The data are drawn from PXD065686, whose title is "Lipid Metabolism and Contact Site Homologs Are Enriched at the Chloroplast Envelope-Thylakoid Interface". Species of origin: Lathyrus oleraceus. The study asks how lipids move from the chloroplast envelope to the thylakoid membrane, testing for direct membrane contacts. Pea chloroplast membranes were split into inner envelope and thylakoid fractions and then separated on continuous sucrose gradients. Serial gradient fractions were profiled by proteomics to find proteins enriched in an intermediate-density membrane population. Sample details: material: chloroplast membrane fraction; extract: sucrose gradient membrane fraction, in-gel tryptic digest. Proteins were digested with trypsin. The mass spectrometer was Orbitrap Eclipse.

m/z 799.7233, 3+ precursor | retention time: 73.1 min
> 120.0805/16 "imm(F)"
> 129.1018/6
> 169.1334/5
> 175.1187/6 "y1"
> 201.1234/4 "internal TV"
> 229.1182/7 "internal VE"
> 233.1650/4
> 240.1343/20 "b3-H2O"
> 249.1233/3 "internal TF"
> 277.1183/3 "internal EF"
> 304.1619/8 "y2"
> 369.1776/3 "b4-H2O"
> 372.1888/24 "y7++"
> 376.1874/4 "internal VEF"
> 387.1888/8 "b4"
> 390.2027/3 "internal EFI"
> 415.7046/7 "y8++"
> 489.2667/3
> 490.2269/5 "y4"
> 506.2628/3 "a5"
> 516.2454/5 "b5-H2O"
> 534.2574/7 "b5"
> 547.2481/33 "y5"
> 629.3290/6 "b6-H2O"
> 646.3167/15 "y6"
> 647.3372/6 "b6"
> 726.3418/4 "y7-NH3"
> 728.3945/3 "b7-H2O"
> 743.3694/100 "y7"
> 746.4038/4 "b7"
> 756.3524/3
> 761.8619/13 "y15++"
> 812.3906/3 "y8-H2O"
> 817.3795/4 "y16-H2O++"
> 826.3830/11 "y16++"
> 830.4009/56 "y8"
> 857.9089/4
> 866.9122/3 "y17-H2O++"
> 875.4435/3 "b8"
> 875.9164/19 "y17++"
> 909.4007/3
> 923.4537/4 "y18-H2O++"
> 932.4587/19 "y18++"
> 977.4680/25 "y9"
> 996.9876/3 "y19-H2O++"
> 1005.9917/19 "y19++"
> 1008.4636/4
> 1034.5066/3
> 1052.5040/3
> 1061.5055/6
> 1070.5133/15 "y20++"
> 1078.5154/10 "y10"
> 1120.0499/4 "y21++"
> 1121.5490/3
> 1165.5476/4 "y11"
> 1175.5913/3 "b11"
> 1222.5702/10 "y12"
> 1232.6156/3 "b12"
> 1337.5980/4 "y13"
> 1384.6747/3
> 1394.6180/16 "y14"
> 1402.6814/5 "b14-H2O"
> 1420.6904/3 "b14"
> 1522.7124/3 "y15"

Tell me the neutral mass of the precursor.
2396.148 Da, i.e. (m/z − 1.00728) × 3.

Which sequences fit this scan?
GTVEFIVEKGDGSTFSPVGGEER
Estimated confidence: firm